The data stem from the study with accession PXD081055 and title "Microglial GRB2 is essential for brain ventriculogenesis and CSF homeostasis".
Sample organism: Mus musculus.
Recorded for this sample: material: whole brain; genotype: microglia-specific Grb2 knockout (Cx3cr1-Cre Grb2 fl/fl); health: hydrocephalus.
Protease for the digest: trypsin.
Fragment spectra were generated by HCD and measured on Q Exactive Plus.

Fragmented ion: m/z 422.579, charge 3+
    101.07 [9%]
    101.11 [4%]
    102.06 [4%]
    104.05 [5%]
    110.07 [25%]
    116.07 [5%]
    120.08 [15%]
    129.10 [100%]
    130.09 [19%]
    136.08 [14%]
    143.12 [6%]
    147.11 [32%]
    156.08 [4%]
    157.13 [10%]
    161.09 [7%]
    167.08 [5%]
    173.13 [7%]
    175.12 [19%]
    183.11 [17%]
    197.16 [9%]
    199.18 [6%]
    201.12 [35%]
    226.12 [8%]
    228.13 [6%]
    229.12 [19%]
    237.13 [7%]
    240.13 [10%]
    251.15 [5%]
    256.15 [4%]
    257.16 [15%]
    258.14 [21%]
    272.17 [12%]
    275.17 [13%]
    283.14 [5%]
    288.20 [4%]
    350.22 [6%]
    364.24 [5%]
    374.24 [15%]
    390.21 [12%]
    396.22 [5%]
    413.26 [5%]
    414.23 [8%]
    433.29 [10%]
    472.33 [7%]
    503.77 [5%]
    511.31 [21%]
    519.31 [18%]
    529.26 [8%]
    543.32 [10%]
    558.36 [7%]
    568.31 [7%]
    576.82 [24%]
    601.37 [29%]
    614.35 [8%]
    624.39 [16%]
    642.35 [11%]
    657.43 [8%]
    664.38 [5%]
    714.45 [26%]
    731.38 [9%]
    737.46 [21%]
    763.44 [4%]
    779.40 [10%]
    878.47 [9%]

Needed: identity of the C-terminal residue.
The residue is lysine (K).

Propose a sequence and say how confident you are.
LDGDKLIHVQK - 0.99

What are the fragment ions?
101.07: Q immonium | 101.11: K immonium | 110.07: H immonium | 129.10: y1-H2O | 130.09: y1-NH3 | 147.11: y1 | 201.12: a2 | 229.12: b2 | 256.15: y4++ | 257.16: y2-H2O | 258.14: a3 | 275.17: y2 | 350.22: int(IHV) | 364.24: int(LIH) | 374.24: y3 | 414.23: int(GDKL) | 433.29: y7++ | 511.31: y4 | 519.31: y9++ | 529.26: b5 | 568.31: y10-NH3++ | 576.82: y10++ | 614.35: a6 | 624.39: y5 | 642.35: b6 | 737.46: y6

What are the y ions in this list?
y1, y2, y3, y4, y5, y6, y7, y9 and y10.

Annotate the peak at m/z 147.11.
The identity of the m/z 147.11 peak is y1: the last residue (K), charge 1+.

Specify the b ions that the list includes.
b2, b5 and b6.

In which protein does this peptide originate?
Fatty acid-binding protein, brain (Fabp7, P51880), residues 87 to 97.